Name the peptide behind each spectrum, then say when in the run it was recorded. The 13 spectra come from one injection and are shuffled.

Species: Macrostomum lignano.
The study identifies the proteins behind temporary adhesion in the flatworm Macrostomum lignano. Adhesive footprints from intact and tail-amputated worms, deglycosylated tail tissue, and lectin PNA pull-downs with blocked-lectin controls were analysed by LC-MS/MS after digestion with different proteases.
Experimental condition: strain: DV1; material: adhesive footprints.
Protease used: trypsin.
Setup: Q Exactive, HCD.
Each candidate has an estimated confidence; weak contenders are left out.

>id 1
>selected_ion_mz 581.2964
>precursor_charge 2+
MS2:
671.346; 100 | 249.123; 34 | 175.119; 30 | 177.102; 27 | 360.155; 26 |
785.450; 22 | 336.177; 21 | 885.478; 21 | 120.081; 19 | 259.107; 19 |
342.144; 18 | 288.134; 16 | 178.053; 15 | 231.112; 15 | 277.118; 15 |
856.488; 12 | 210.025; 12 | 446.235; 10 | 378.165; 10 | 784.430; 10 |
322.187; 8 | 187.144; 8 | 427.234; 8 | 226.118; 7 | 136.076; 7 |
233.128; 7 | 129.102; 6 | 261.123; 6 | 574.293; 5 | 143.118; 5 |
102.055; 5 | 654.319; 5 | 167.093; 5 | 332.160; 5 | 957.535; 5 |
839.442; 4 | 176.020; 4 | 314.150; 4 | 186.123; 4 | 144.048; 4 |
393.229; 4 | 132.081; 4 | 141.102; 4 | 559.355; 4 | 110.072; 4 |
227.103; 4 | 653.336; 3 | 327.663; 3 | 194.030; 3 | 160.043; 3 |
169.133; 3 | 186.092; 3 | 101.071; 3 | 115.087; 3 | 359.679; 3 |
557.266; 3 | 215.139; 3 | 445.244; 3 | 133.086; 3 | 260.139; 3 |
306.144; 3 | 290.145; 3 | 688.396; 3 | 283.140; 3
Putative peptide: EFTLPQGVDR - 0.99
Interpreted peaks: Q immonium = 101.07 | a1 = 102.06 | F immonium = 120.08 | y1 = 175.12 | TL-CO internal = 187.14 | TL internal = 215.14 | PQ internal = 226.12 | a2 = 249.12 | b2-H2O = 259.11 | b2 = 277.12 | PQG internal = 283.14 | y2 = 290.15 | y6-NH3^2 = 327.66 | y6^2 = 336.18 | b3-H2O = 360.16 | b3 = 378.17 | y4 = 446.24 | y5-NH3 = 557.27 | y5 = 574.29 | y6-H2O = 653.34 | y6-NH3 = 654.32 | y6 = 671.35 | y7 = 784.43 | y8 = 885.48
Retention time: 33.1 min

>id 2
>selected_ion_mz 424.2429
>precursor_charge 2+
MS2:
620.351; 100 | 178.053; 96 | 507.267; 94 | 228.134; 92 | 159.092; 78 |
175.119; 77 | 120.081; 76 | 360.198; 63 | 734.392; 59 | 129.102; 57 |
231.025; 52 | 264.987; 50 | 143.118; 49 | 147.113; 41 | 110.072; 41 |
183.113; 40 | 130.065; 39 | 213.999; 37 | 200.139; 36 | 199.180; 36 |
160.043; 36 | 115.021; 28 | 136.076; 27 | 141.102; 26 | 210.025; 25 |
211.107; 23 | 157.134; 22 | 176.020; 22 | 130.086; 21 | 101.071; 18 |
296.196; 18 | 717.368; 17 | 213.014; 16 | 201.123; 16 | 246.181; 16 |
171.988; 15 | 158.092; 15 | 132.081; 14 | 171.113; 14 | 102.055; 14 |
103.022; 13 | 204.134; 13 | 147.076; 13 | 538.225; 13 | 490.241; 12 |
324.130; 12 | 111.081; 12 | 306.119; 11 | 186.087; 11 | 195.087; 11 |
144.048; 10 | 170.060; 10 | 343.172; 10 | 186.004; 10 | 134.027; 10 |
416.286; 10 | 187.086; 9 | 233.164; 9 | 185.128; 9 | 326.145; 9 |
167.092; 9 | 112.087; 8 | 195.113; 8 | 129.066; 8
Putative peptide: INIFGQR - 0.99
Interpreted peaks: Q immonium = 101.07 | R-NH3 immonium = 112.09 | F immonium = 120.08 | y1-NH3 = 158.09 | y1 = 175.12 | a2 = 200.14 | b2-NH3 = 211.11 | b2 = 228.13 | y3-NH3 = 343.17 | y3 = 360.20 | y4-NH3 = 490.24 | y4 = 507.27 | y5 = 620.35 | y6-NH3 = 717.37 | y6 = 734.39
Retention time: 33.1 min

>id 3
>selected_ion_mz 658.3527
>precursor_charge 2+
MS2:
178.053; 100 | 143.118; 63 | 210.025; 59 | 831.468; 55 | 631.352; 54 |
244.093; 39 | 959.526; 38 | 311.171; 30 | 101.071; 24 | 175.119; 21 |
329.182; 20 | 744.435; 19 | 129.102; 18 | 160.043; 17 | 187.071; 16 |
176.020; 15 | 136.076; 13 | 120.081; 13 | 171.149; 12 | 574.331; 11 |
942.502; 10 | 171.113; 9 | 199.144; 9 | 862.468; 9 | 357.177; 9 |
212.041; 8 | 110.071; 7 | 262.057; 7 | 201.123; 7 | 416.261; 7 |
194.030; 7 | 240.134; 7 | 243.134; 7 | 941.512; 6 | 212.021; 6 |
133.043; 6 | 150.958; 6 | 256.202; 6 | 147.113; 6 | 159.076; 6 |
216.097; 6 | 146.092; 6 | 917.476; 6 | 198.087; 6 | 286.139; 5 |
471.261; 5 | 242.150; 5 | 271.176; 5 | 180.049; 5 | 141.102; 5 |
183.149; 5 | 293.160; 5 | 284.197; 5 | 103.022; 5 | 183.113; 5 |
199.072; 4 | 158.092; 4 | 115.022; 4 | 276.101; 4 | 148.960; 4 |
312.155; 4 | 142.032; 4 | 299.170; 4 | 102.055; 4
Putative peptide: ADGIQSLGGTGALR - 0.99
Interpreted peaks: Q immonium = 101.07 | y1-NH3 = 158.09 | a2 = 159.08 | y1 = 175.12 | b2 = 187.07 | a3 = 216.10 | GAL internal = 242.15 | b3 = 244.09 | y2-NH3 = 271.18 | DGI internal = 286.14 | GIQ internal = 299.17 | a4 = 329.18 | b4 = 357.18 | y4 = 416.26 | y10-H2O^2 = 471.26 | y6 = 574.33 | y7 = 631.35 | y8 = 744.44 | y9 = 831.47 | y10-H2O = 941.51 | y10-NH3 = 942.50 | y10 = 959.53
Retention time: 31.4 min

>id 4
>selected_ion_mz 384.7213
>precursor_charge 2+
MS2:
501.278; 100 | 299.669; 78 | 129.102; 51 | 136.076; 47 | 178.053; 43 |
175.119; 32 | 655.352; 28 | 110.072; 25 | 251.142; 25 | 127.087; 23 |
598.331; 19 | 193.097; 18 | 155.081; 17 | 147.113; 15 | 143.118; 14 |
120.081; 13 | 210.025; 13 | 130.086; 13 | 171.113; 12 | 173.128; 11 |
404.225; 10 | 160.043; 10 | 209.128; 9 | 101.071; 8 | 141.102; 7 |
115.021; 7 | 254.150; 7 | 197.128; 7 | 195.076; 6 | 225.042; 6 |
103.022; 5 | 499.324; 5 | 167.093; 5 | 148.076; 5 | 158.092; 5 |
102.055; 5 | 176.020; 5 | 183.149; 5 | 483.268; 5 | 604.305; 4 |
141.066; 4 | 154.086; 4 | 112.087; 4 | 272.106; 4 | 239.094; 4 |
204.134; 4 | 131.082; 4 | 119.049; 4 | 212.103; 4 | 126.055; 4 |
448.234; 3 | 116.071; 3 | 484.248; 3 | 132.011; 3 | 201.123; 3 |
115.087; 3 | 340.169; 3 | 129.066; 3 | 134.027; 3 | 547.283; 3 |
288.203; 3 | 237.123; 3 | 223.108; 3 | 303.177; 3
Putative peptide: LGPPTQR - 0.99
Interpreted peaks: Q immonium = 101.07 | R-NH3 immonium = 112.09 | GP-CO internal = 127.09 | a2 = 143.12 | GP internal = 155.08 | y1-NH3 = 158.09 | b2 = 171.11 | y1 = 175.12 | y4^2 = 251.14 | y5^2 = 299.67 | y2 = 303.18 | y3 = 404.23 | y4-H2O = 483.27 | y4-NH3 = 484.25 | y4 = 501.28 | y5 = 598.33 | y6 = 655.35
Retention time: 19.9 min

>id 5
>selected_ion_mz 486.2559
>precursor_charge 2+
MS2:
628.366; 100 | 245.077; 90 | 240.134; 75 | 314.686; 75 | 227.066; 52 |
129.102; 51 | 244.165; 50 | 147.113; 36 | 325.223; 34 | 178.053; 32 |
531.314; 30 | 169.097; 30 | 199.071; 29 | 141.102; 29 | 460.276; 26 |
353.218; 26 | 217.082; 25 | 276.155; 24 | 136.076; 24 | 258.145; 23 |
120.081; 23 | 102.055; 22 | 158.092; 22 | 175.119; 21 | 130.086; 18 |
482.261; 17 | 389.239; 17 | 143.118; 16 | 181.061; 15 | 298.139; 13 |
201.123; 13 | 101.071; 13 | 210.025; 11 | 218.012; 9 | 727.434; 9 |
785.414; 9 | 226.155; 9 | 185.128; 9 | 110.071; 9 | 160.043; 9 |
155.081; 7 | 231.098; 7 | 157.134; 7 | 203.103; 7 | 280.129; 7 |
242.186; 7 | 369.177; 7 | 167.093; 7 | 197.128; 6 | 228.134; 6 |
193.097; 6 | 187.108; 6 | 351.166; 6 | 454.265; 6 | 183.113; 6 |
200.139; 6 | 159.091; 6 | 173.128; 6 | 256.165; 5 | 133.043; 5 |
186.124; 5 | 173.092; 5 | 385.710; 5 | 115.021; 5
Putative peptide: EDVPAAIEK - 0.99
Interpreted peaks: a1 = 102.06 | y1-H2O = 129.10 | y1-NH3 = 130.09 | PA-CO internal = 141.10 | y1 = 147.11 | AI-CO internal = 157.13 | PA internal = 169.10 | AI internal = 185.13 | VP internal = 197.13 | a2 = 217.08 | b2-H2O = 227.07 | PAA internal = 240.13 | b2 = 245.08 | AAI internal = 256.17 | y2-H2O = 258.15 | y2 = 276.16 | y6^2 = 314.69 | PAAI internal = 353.22 | y3 = 389.24 | y4 = 460.28 | PAAIE internal = 482.26 | y5 = 531.31 | y6 = 628.37 | y7 = 727.43
Retention time: 24.8 min

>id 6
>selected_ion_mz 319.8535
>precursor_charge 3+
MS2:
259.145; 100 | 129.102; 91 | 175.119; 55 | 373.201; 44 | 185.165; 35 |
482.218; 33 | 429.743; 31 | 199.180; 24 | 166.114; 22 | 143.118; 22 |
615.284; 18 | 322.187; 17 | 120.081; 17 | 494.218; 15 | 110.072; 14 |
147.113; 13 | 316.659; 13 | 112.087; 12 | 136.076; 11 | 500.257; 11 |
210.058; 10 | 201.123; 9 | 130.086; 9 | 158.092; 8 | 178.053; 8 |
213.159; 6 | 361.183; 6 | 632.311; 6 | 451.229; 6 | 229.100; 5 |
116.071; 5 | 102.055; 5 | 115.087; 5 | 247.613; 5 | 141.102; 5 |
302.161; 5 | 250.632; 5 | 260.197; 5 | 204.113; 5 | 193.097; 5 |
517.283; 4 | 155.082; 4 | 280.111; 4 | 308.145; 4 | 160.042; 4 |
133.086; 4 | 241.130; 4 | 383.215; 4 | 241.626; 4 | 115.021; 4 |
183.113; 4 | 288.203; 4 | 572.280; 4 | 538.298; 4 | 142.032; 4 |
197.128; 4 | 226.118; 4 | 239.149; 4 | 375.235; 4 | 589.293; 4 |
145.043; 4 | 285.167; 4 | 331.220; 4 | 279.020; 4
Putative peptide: VLIDGERR - 0.99
Interpreted peaks: E immonium = 102.06 | R-NH3 immonium = 112.09 | y1-NH3 = 158.09 | y2^2 = 166.11 | y1 = 175.12 | a2 = 185.17 | b2 = 213.16 | y4-NH3^2 = 250.63 | y4^2 = 259.15 | y5-NH3^2 = 308.15 | y5^2 = 316.66 | y2 = 331.22 | y6^2 = 373.20 | b7-H2O^2 = 383.22 | y7^2 = 429.74 | y4-NH3 = 500.26 | y4 = 517.28 | y5-NH3 = 615.28 | y5 = 632.31
Retention time: 20.7 min

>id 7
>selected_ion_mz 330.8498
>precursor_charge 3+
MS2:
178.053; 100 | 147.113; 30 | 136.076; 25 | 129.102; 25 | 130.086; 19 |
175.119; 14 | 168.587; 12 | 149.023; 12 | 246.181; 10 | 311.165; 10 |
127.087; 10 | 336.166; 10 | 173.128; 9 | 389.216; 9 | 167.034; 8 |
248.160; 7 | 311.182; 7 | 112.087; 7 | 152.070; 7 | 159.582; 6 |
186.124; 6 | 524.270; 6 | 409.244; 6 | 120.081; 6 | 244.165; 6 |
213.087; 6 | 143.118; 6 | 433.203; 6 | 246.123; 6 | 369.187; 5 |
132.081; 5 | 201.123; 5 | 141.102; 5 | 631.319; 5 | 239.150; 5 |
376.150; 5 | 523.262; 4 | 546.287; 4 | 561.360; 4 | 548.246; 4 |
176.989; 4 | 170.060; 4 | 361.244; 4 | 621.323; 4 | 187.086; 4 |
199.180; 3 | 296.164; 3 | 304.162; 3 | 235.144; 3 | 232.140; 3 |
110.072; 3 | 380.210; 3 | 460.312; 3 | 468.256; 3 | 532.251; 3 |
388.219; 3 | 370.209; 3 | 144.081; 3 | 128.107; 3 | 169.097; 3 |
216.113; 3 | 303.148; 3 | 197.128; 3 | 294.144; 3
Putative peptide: NVRPDYVK - 0.99
Interpreted peaks: R-NH3 immonium = 112.09 | y1-H2O = 129.10 | y1-NH3 = 130.09 | Y immonium = 136.08 | y1 = 147.11 | a2 = 186.12 | y2 = 246.18 | y5^2 = 311.17 | RPD internal = 369.19 | PDY internal = 376.15 | y6-H2O^2 = 380.21 | y6^2 = 389.22 | y3 = 409.24 | VRPD internal = 468.26 | y4 = 524.27 | RPDY internal = 532.25 | y5 = 621.32
Retention time: 19.3 min

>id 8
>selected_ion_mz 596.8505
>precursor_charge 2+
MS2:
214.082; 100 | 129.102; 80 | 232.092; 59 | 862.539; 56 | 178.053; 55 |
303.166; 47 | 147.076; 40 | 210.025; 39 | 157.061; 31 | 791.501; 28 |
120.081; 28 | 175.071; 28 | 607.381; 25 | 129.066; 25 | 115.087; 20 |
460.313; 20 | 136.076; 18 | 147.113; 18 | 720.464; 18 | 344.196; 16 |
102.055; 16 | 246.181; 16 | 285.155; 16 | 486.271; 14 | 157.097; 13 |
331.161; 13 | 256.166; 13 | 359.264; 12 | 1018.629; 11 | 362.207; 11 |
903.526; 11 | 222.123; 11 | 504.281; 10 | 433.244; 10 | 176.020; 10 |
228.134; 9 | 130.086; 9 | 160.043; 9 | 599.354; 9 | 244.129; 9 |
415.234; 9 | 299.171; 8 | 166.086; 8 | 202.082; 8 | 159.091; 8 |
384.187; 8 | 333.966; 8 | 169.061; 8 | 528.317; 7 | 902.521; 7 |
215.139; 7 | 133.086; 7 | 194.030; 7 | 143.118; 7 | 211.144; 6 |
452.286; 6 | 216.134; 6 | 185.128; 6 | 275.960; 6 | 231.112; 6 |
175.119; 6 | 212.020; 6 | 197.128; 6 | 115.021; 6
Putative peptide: SSGVAAIFTLVK - 0.99
Interpreted peaks: F immonium = 120.08 | y1-H2O = 129.10 | y1-NH3 = 130.09 | a2 = 147.08 | y1 = 147.11 | b2-H2O = 157.06 | GV internal = 157.10 | b2 = 175.07 | AI internal = 185.13 | TL-H2O internal = 197.13 | b3-H2O = 214.08 | TL internal = 215.14 | GVA internal = 228.13 | b3 = 232.09 | SGV internal = 244.13 | y2 = 246.18 | AAI internal = 256.17 | GVAA internal = 299.17 | a4 = 303.17 | b4 = 331.16 | IFT-H2O internal = 344.20 | y3 = 359.26 | IFT internal = 362.21 | b5-H2O = 384.19 | AIFT internal = 433.24 | y4 = 460.31 | y5 = 607.38 | y6 = 720.46 | y7 = 791.50 | y8 = 862.54 | y10 = 1018.63
Retention time: 44.3 min

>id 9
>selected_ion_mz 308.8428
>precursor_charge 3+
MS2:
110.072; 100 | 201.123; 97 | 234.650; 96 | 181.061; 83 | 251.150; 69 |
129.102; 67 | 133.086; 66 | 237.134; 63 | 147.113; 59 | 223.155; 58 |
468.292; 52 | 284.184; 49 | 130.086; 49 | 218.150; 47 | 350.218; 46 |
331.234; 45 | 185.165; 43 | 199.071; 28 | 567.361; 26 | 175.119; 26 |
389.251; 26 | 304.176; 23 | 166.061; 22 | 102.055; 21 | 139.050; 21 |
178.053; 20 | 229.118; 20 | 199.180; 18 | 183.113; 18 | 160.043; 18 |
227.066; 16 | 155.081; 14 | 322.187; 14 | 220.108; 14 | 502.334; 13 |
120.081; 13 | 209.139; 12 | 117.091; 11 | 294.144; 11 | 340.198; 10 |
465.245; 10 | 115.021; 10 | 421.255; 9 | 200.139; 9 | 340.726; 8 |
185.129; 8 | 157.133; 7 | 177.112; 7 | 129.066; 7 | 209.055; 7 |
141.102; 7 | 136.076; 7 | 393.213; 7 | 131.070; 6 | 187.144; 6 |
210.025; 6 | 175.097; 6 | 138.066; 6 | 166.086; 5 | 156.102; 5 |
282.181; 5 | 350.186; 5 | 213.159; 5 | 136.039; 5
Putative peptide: EDLVHIAK - 0.99
Interpreted peaks: a1 = 102.06 | H immonium = 110.07 | y1-H2O = 129.10 | y1-NH3 = 130.09 | y1 = 147.11 | y2-H2O = 200.14 | y2-NH3 = 201.12 | y2 = 218.15 | b2-H2O = 227.07 | y4^2 = 234.65 | y5^2 = 284.18 | HIA internal = 322.19 | y3 = 331.23 | y6^2 = 340.73 | LVH internal = 350.22 | VHIA internal = 421.26 | DLVH internal = 465.25 | y4 = 468.29 | y5 = 567.36
Retention time: 25.5 min

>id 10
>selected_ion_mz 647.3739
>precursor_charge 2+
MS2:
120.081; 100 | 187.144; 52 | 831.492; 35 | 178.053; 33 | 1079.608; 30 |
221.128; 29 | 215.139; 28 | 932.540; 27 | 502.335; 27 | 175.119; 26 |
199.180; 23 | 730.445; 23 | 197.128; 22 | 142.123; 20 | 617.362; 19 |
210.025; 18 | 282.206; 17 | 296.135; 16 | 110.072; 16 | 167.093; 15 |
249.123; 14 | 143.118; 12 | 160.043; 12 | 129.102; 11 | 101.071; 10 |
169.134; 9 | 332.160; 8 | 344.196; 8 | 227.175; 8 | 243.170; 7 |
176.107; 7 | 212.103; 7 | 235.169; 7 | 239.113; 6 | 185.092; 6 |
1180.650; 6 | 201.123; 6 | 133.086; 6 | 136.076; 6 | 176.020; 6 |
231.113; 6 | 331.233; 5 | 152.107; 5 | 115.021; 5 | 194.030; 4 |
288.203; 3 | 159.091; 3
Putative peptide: LTFTTLDTIIR - 0.99
Interpreted peaks: F immonium = 120.08 | y1 = 175.12 | a2 = 187.14 | b2-H2O = 197.13 | II-CO internal = 199.18 | b2 = 215.14 | TF-CO internal = 221.13 | II internal = 227.18 | TF-H2O internal = 231.11 | TF internal = 249.12 | y2 = 288.20 | b3-H2O = 344.20 | y4 = 502.34 | y5 = 617.36 | y6 = 730.45 | y7 = 831.49 | y8 = 932.54 | y9 = 1079.61 | y10 = 1180.65
Retention time: 43.8 min

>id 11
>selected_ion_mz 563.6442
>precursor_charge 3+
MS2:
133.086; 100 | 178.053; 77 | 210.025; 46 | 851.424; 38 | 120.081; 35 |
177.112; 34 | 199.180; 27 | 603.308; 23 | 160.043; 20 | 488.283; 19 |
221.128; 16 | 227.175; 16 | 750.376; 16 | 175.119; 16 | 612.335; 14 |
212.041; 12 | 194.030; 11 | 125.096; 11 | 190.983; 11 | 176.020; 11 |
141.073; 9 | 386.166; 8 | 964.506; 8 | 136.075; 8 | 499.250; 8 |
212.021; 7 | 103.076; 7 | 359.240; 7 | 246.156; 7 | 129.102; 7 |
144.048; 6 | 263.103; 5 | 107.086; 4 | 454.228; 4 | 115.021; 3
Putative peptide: LLAAGGEIITFDELAR - 0.99
Interpreted peaks: F immonium = 120.08 | y1 = 175.12 | a2 = 199.18 | b2 = 227.18 | y2 = 246.16 | y3 = 359.24 | y4 = 488.28 | y5 = 603.31 | b7 = 612.34 | y6 = 750.38 | y7 = 851.42 | y8 = 964.51
Retention time: 44.7 min

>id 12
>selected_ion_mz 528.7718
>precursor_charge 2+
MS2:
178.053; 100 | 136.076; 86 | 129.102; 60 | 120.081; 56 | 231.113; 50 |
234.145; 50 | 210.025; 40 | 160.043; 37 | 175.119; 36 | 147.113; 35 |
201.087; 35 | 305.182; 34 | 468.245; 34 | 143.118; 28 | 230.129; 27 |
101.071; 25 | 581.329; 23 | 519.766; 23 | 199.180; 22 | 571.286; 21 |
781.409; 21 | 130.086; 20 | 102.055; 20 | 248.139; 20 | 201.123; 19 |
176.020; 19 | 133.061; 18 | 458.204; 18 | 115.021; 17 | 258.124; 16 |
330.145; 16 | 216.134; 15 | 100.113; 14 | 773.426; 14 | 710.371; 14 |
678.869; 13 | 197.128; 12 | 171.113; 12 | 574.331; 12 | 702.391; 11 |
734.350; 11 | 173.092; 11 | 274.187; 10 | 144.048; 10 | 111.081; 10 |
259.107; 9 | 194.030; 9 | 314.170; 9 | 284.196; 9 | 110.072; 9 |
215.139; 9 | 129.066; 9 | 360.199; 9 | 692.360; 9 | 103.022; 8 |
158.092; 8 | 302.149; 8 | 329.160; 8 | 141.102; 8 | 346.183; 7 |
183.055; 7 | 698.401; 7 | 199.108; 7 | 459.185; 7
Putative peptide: QFAEIYASK - 0.99
Interpreted peaks: a1 = 101.07 | E immonium = 102.06 | F immonium = 120.08 | y1-H2O = 129.10 | y1-NH3 = 130.09 | Y immonium = 136.08 | y1 = 147.11 | AE-CO internal = 173.09 | AE internal = 201.09 | y2-H2O = 216.13 | y2 = 234.15 | a2 = 248.14 | b2-H2O = 258.12 | b2-NH3 = 259.11 | y3 = 305.18 | AEI internal = 314.17 | b3-H2O = 329.16 | b3-NH3 = 330.15 | b4-H2O = 458.20 | b4-NH3 = 459.19 | y4 = 468.25 | precursor-H2O^2 = 519.77 | b5-H2O = 571.29 | y5 = 581.33 | y6-H2O = 692.36 | y6 = 710.37 | b6-H2O = 734.35 | y7 = 781.41
Likely also present: GLLAQSGAIAR, 2+, precursor 528.81. Ions: b2 = 171.11 | y1 = 175.12 | b3 = 284.20 | y6 = 574.33 | y7 = 702.39 | y8 = 773.43
Retention time: 29.2 min

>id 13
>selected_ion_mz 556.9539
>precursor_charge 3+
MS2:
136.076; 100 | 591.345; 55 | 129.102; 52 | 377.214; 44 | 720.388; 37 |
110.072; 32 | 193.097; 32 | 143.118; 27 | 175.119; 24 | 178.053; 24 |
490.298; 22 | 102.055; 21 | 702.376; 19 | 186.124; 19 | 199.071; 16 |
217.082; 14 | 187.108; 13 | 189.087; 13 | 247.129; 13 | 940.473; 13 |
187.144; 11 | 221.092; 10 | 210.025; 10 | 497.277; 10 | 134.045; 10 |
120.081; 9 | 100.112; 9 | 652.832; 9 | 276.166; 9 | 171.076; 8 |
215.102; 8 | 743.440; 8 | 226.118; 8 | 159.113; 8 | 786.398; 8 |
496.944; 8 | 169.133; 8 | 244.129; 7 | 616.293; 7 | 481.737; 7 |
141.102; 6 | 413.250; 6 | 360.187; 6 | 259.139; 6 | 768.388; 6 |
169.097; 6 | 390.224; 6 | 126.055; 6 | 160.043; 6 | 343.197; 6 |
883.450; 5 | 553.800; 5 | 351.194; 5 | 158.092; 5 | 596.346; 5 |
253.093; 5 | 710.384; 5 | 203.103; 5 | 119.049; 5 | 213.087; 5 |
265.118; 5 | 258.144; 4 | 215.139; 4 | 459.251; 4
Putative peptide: VDKESGIGYETITTR - 0.99
Interpreted peaks: E immonium = 102.06 | Y immonium = 136.08 | y1-NH3 = 158.09 | y1 = 175.12 | a2 = 187.11 | TI-CO internal = 187.14 | ES-CO internal = 189.09 | GY-CO internal = 193.10 | ES-H2O internal = 199.07 | TT internal = 203.10 | b2 = 215.10 | TI internal = 215.14 | ES internal = 217.08 | GY internal = 221.09 | DK internal = 244.13 | KE internal = 258.14 | y2-NH3 = 259.14 | y2 = 276.17 | b3 = 343.20 | y3-NH3 = 360.19 | y3 = 377.21 | y4 = 490.30 | y5 = 591.35 | b6 = 616.29 | y6-H2O = 702.38 | y6 = 720.39 | b8-H2O = 768.39 | b8 = 786.40 | y7 = 883.45 | y8 = 940.47
Retention time: 28.2 min